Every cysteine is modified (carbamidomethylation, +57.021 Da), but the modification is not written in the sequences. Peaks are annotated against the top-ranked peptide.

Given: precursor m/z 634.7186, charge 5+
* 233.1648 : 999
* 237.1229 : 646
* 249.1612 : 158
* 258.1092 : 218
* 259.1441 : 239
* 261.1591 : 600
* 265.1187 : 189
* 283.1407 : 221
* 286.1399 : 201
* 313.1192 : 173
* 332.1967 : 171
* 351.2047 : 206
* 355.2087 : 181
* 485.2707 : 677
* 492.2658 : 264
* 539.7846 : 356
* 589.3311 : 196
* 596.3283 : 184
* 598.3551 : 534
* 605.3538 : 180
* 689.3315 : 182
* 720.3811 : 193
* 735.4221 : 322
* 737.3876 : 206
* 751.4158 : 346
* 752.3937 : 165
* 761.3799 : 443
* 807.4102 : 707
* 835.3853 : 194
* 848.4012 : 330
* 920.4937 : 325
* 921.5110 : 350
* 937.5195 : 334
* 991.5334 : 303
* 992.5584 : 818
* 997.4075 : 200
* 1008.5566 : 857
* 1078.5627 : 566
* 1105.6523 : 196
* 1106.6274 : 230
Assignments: none made
Match: unassigned
Measured neutral mass: 3168.557 Da

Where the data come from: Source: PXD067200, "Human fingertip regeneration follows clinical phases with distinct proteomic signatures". Biological source: Homo sapiens. Sample conditions: material: wound fluid; clinical group: fingertip amputation wound; treatment: silicone finger cap. Proteolysis was carried out with trypsin. MS instrument: Q Exactive HF.